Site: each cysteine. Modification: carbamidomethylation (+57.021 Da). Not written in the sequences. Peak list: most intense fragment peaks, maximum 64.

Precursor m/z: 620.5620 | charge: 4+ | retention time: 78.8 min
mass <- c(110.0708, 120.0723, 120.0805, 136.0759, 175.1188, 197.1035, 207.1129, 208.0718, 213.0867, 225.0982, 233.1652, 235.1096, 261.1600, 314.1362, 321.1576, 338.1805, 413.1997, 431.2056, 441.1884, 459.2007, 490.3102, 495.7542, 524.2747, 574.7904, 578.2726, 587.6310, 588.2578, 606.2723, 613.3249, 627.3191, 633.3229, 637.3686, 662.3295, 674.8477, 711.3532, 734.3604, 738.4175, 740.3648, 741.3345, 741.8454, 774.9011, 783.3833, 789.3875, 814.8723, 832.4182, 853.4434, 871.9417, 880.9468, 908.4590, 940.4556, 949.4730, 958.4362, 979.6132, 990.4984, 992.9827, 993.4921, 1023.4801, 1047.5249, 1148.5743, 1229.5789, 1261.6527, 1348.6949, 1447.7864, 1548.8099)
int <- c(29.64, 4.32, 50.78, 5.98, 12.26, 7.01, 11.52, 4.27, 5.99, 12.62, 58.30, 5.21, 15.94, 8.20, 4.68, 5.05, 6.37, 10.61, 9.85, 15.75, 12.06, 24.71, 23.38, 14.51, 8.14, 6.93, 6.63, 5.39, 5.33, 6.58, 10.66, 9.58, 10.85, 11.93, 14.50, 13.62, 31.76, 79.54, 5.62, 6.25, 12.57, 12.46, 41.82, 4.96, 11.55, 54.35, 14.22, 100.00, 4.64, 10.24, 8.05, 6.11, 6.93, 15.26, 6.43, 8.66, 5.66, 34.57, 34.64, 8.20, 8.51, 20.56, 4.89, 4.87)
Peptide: IFSFSHPDTVSLTGHDTLSVYR (prob. 99%)
PTMs: none
Precursor mass error: +0.4 ppm
Intensity explained: 82%
Protein: Polypeptide n-acetylgalactosaminyltransferase 12, putative (TGME49_258770, A0A125YYQ7)
Species: Toxoplasma gondii
Measured neutral mass: 2478.219 Da
Assigned peaks: 175.1188 [y1], 338.1805 [y2], 637.3686 [y5], 738.4175 [y6], 853.4434 [y7], 990.4984 [y8], 495.7542 [y8 2+], 1047.5249 [y9], 1148.5743 [y10], 574.7904 [y10 2+], 1261.6527 [y11], 1348.6949 [y12], 674.8477 [y12 2+], 1548.8099 [y14], 774.9011 [y14 2+], 832.4182 [y15 2+], 880.9468 [y16 2+], 587.6310 [y16 3+], 949.4730 [y17 2+], 633.3229 [y17 3+], 992.9827 [y18 2+], 662.3295 [y18 3+], 711.3532 [y19 3+], 740.3648 [y20 3+], 789.3875 [y21 3+], 261.1600 [b2], 321.1576 [y2-NH3], 871.9417 [y16-H2O 2+], 233.1652 [a2], 197.1035 [internal SH-CO], 207.1129 [internal FS-CO], 213.0867 [internal PD], 225.0982 [internal SH], 235.1096 [internal FS], 314.1362 [internal PDT], 459.2007 [internal SFSH], 613.3249 [internal PDTVSL], 110.0708 [H immonium], 120.0805 [F immonium], 136.0759 [Y immonium], 993.4921 [y18 2+ M+1]

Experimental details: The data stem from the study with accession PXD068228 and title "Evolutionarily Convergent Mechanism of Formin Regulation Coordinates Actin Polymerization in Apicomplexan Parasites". This one is from Toxoplasma gondii ME49. Sample details: strain: ME49; extract: in-gel tryptic digest. The digestion used trypsin. Instrument | Orbitrap Eclipse.